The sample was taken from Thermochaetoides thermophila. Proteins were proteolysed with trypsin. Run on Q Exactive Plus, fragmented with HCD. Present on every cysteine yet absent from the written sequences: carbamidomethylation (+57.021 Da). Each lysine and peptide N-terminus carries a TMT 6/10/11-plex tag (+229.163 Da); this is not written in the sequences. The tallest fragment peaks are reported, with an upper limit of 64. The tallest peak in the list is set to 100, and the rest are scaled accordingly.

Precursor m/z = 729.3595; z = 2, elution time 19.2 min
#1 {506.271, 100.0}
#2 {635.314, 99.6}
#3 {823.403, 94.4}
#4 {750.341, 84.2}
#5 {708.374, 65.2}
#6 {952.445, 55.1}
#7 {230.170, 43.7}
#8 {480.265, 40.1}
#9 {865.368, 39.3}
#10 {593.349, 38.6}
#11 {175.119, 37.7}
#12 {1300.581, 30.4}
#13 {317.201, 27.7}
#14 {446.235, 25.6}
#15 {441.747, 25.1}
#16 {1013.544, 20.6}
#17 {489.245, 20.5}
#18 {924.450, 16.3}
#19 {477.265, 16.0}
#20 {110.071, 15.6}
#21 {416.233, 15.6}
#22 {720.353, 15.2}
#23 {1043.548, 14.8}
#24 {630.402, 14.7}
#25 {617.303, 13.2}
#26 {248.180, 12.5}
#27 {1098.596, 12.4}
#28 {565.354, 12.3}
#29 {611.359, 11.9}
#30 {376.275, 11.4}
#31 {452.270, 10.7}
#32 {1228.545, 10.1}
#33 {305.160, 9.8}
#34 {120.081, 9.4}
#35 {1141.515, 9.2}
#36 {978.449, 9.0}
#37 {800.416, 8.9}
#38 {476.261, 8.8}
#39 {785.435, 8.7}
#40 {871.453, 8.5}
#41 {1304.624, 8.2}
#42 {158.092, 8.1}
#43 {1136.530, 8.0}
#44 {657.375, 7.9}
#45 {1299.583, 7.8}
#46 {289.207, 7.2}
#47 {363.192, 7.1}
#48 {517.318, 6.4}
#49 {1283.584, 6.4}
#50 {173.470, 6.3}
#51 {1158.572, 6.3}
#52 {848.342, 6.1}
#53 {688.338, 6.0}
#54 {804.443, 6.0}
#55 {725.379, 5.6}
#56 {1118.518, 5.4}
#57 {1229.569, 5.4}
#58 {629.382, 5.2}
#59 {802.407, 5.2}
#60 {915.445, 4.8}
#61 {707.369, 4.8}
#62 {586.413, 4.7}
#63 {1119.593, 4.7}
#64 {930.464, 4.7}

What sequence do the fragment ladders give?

The precursor m/z of 729.3595 at charge 2+ translates to a neutral mass of 1456.704 Da.

From the C-terminus, the y series, with water plus one proton (19.018) as its origin:
y1 175.119: +156.101 = R
y ion 506.271: +331.152 = an unread stretch
y ion 635.314: +129.043 = E
y ion 750.341: +115.027 = D
y ion 865.368: +115.027 = tentatively D
y ion 978.449: +113.081 = L/I
y ion 1141.515: +163.066 = Y
Last y ion to whole peptide (MH+): 316.20 = S with the terminal +229.16

Start at 1.007 (a proton) and follow the b series from the N-terminus:
b1 317.201: +316.194 = S with the terminal +229.16
b2 480.265: +163.064 = Y
b3 593.349: +113.084 = L/I
b4 708.374: +115.025 = tentatively D
b5 823.403: +115.029 = D
b6 952.445: +129.042 = E
b8 1136.530: +184.085 = a gap that could be P + S
What remains between the final b ion and the whole peptide (MH+, less water)? 303.17 = a gap that could be F + R

Joining the ladders at b 1136.530 and y 175.119: 147.07 = F

Together the steps give SYL[gap 115.025]DE[gap 184.085]FR, with each open stretch written as its mass. Mass does not tell L from I, so L stands for either.

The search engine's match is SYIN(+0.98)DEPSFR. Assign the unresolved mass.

The gap of 115.025 is N(+0.98), calculated 115.027.
The gap of 184.085 is PS, calculated 184.085.
Whole peptide: calculated 1456.704 Da, measured 1456.704.

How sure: 99%
Annotated peaks: 120.081 F immonium; 158.092 y1-NH3; 175.119 y1; 230.170 intact tag; 289.207 a1; 305.160 y2-NH3; 317.201 b1; 452.270 a2; 480.265 b2; 489.245 y4-NH3; 506.271 y4; 565.354 a3; 593.349 b3; 617.303 y5-H2O; 635.314 y5; 708.374 b4; 720.353 prec-H2O++; 750.341 y6; 823.403 b5; 848.342 y7-NH3; 865.368 y7; 924.450 a6; 952.445 b6; 978.449 y8; 1118.518 b8-H2O; 1136.530 b8; 1141.515 y9